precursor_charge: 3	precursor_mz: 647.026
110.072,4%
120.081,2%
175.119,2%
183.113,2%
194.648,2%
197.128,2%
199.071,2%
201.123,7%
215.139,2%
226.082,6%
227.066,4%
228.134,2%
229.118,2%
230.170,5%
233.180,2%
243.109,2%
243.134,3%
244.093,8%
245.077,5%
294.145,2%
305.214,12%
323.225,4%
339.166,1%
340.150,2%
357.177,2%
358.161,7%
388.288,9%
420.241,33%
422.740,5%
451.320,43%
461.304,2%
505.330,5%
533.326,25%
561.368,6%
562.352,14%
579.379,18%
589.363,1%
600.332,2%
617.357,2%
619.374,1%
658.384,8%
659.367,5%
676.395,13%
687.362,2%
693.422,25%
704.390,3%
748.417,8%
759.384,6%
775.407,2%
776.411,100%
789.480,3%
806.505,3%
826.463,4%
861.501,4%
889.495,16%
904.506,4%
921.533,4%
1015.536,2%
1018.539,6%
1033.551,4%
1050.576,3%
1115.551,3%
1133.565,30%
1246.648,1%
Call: [TMTpro]-N[Deamidated]INEIEDLNQK[TMTpro]
Est. probability: 0.99
Elemental formula: C71[13C]14H141N17[15N]4O29
Source protein: Troponin I, cardiac muscle (TNNI3, A0A9F2WJI2)
Location: 154-164
Organism: Python bivittatus
Observed mass: 1938.056 Da
Residues the ladder does not order: N3-E4
Ions assigned: 201.123 internal DL-CO, 215.139 internal EI-CO, 226.082 internal NE-H2O, 227.066 internal ED-H2O, 228.134 internal IN, 229.118 internal DL, 243.109 internal NQ, 243.134 internal EI, 244.093 internal NE, 245.077 internal ED, 305.214 cleaved tag, 339.166 internal INE-H2O, 340.150 internal IED-H2O, 357.177 internal INE, 358.161 internal IED, 420.241 b1, 451.320 y1, 505.330 a2, 533.326 b2, 561.368 y2-H2O, 562.352 y2-NH3, 579.379 y2, 619.374 a3, 676.395 y3-NH3, 693.422 y3, 748.417 a4, 759.384 b4-NH3, 776.411 b4, 789.480 y4-NH3, 806.505 y4, 861.501 a5, 889.495 b5, 904.506 y5-NH3, 921.533 y5, 1018.539 b6, 1033.551 y6-NH3, 1050.576 y6, 1115.551 b7-H2O, 1133.565 b7, 1246.648 b8

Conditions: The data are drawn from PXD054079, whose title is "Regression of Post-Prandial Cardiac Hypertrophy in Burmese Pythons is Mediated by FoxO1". Taxonomy: Python bivittatus. Recorded for this sample: material: heart ventricle tissue; mixed: pooled feeding timepoints (TMT multiplex). The peptides result from digestion with trypsin. For these measurements the instrument was Q Exactive HF-X. Note that fragments of known charge are reported as if singly charged.